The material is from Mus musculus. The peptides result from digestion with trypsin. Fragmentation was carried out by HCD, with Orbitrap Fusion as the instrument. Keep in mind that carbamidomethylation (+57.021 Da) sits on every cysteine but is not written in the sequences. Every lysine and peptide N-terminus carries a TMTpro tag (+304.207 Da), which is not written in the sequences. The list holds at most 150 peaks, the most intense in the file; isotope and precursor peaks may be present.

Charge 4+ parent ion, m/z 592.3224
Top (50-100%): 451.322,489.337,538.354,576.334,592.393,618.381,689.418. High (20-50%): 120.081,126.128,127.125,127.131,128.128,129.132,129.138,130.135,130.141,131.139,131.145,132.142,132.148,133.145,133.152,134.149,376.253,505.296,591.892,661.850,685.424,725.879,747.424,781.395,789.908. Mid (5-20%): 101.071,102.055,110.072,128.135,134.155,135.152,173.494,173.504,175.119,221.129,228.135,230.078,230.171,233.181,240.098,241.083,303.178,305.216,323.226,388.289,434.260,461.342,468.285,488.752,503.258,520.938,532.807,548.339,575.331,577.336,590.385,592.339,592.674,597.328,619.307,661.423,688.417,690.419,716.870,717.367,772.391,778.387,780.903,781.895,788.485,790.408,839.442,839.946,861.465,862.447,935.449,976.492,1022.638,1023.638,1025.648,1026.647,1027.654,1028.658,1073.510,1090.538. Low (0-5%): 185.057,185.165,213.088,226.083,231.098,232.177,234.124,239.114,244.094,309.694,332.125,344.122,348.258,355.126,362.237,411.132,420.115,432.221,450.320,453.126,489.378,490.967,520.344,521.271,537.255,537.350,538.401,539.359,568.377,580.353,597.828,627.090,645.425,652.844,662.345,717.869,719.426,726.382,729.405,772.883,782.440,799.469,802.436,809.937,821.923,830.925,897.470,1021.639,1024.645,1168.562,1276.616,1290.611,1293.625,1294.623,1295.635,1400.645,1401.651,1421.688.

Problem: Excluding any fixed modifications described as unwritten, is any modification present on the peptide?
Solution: None.

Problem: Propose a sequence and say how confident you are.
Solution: EAALVQQEEEKAEQR
Match confidence: 0.90

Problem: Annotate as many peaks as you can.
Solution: 101.071 imm(Q) | 102.055 imm(E) | 126.128 reporter | 127.125 reporter | 127.131 reporter | 128.128 reporter | 128.135 reporter | 129.132 reporter | 129.138 reporter | 130.135 reporter | 130.141 reporter | 131.139 reporter | 131.145 reporter | 132.142 reporter | 132.148 reporter | 133.145 reporter | 133.152 reporter | 134.149 reporter | 134.155 reporter | 135.152 reporter | 175.119 y1 | 303.178 y2 | 305.216 intact tag | 432.221 y3 | 434.260 b1 | 468.285 y5^2+ | 503.258 y4 | 505.296 b2 | 532.807 y6^2+ | 548.339 a3 | 576.334 b3 | 577.336 b3 iso1 | 597.328 y7^2+ | 597.828 y7^2+ iso1 | 652.844 y8-H2O^2+ | 661.423 a4 | 661.850 y8^2+ | 689.418 b4 | 690.419 b4 iso1 | 716.870 y9-H2O^2+ | 717.367 y9-NH3^2+ | 717.869 y9-NH3^2+ iso1 | 725.879 y9^2+ | 726.382 y9^2+ iso1 | 780.903 y10-H2O^2+ | 781.395 y10-NH3^2+ | 781.895 y10-NH3^2+ iso1 | 788.485 b5 | 789.908 y10^2+ | 790.408 y10^2+ iso1 | 830.925 y11-NH3^2+ | 839.442 y11^2+ | 839.946 y11^2+ iso1

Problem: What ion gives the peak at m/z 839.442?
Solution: mz=839.442; ion=y11^2+; description=the last 11 residues (VQQEEEKAEQR), charge 2+

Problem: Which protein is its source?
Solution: Spliceosome associated factor 3, U4/U6 recycling protein (Sart3, Q9JLI8), residues 588 to 602.

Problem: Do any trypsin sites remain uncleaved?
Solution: Missed sites: 1, after K11.

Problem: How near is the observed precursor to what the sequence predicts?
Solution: The calculated value is m/z 592.3256, and the resulting error is -5.5 ppm.